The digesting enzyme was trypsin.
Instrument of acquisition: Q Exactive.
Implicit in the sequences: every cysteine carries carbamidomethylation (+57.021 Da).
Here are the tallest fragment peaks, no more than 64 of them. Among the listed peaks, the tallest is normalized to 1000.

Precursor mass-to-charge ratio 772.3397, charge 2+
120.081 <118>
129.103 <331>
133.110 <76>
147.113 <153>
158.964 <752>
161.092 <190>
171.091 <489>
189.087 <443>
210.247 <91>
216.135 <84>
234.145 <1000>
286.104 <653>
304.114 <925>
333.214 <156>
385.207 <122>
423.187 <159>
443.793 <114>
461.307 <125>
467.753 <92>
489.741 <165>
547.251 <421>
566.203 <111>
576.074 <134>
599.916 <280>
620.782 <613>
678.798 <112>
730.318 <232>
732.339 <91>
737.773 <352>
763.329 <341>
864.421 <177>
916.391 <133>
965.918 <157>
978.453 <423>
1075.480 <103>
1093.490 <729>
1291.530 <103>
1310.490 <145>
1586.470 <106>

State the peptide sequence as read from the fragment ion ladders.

The precursor's neutral mass is 1542.665 Da, given m/z 772.3397 and charge 2+.

y ladder (C-terminus first), start = water + proton (19.018):
y1 147.113: +128.095 = K
y2 234.145: +87.032 = S
y3 333.214: +99.069 = V
y4 461.307: +128.093 = K
y 864.421: +403.114 = a gap of unknown composition
y 978.453: +114.032 = N
y 1093.490: +115.037 = maybe D
From the end of the y ladder to the whole peptide (MH+): 450.18 = a gap of unknown composition

b series, read from the N-terminus, starting from a proton (1.007):
b2 189.087: +188.080 = a gap (could be G + M, or S + T, in either order)
b3 304.114: +115.027 = D
b5 566.203: +262.089 = a gap (could be D + F, or M + M, in either order)

Across the two ladders, b 304.114 to the complement of y 1093.490: 147.08 = F

What the steps support is [188.080 Da]DF[115.037 Da]N[403.114 Da]KVSK; they leave the rest open.

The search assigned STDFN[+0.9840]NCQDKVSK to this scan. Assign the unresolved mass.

The gap of 188.080 is ST, calculated 188.080.
The gap of 115.037 is N[+0.9840], calculated 115.027.
The gap of 403.114 is C[+57.0215]QD, calculated 403.116.
Peptide mass: 1542.662 Da (calculated).

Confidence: 99%
Explained peaks:
- imm. F, 120.081
- y1-H2O, 129.103
- y1, 147.113
- a2, 161.092
- b2, 189.087
- y2-H2O, 216.135
- y2, 234.145
- b3-H2O, 286.104
- b3, 304.114
- y3, 333.214
- y4, 461.307
- y8²⁺, 489.741
- y9²⁺, 547.251
- b5, 566.203
- y10²⁺, 620.782
- precursor-H2O²⁺, 763.329
- y7, 864.421
- y8, 978.453
- y9-H2O, 1075.480
- y9, 1093.490